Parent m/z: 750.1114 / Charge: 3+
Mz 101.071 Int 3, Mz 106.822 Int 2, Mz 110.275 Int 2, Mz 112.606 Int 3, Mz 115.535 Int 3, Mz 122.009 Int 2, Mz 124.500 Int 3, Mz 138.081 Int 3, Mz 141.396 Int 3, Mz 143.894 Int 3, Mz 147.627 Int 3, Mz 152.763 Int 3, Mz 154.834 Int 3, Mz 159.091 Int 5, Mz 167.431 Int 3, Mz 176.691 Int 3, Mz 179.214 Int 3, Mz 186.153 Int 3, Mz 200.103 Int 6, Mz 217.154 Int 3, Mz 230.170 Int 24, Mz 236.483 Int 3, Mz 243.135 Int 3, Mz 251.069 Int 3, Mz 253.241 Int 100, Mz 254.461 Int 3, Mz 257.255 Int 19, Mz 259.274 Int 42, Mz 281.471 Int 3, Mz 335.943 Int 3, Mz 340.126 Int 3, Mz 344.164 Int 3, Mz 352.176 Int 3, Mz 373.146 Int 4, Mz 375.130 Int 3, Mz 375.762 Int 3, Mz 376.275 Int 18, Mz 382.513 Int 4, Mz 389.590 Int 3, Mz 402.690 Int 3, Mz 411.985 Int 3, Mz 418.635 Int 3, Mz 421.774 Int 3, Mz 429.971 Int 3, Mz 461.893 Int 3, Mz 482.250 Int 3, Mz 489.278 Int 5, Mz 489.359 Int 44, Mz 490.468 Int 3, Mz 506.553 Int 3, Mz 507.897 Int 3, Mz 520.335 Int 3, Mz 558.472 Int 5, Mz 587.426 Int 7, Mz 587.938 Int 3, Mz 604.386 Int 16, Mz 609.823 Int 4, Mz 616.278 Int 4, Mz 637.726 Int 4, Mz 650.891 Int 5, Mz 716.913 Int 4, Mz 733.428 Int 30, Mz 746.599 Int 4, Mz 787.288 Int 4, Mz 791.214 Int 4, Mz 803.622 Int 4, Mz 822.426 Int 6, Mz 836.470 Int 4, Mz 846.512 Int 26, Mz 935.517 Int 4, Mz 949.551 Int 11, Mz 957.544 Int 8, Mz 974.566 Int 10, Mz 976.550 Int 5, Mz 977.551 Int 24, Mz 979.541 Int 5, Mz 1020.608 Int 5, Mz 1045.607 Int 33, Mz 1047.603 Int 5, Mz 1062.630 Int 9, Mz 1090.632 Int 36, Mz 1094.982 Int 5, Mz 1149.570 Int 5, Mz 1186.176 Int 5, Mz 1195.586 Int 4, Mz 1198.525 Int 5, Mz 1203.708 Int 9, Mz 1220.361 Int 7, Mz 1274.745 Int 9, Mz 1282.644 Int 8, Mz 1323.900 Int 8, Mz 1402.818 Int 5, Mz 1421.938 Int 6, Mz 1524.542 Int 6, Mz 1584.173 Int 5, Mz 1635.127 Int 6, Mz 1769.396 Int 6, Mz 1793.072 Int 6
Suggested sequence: [+229.1629]-K[+229.1629]C[+57.0215]TELIAQLEDLK[+229.1629]
Conf.: 99%
Competing matches: none close
Chemical formula: C91[13C]12H177N20[15N]3O29S
Mass error: +0.3 ppm
Explained intensity: 42%
Backbone bonds with an ion: 10 of 12
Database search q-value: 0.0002
Protein match: Uncharacterized protein (MGAL_10B079030, A0A8B6FLN9)
Position in protein: 36-48
Precursor neutral mass: 2247.312 Da
Order not fixed by the main ion series: C2-E4
Peak assignments:
Q immonium 101.071
cleaved tag 230.170
y1+ 376.275
b4++ 489.278
y2+ 489.359
b1+ 587.426
y3+ 604.386
y4+ 733.428
y5+ 846.512
a4+ 949.551
y6-NH3+ 957.544
y6+ 974.566
b4+ 977.551
y7+ 1045.607
a5+ 1062.630
b5+ 1090.632
b6+ 1203.708
b7+ 1274.745
b8+ 1402.818

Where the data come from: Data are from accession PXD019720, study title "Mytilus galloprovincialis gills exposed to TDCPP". The sample was obtained from Mytilus galloprovincialis. Proteins were proteolysed with trypsin. The mass spectrometer was LTQ Orbitrap Elite.